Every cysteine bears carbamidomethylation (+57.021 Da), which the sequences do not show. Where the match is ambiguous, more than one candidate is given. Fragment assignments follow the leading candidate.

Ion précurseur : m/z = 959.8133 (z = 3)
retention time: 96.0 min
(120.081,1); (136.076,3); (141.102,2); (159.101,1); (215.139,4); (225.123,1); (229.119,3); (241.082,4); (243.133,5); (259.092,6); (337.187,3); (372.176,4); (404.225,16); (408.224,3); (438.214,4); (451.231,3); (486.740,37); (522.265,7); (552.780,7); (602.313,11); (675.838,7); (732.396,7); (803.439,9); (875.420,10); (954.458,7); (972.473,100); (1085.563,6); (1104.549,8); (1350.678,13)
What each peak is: y4+ (404.225); y9+ (875.420); y9++ (438.214); y10+ (972.473); y10++ (486.740); y11+ (1085.563); b4+ (337.187); b5+ (408.224); b6+ (522.265); b8+ (732.396); b9+ (803.439); b14+ (1350.678); y10-H2O+ (954.458); b12-H2O+ (1104.549); a2+ (141.102); int(EL-CO) (215.139); int(EL-H2O) (225.123); int(VE) (229.119); int(EE-H2O) (241.082); int(EL) (243.133); int(EE) (259.092); int(ELE) (372.176); int(PPAAN) (451.231)
Likeliest peptide: APPAANPLATMSVELEEALPPTSADGTAR - 90%
Modified residues: none
Mass error: -1.6 ppm
Intensity explained: 90%
Cleavages seen: 10 of 28
Protein's organism: Mus musculus
Precursor neutral mass: 2876.418 Da
Order not shown by the fragments: A1-A4, P7-L8, T10-E14, L15-A18, P21-D25, G26-R29

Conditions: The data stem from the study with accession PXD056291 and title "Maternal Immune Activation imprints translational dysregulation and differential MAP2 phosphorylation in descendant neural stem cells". Origin (species): Mus musculus. Recorded for this sample: material: neural stem cell line from fetal forebrain. Proteolytic enzyme: trypsin. The instrument in this experiment was Q Exactive.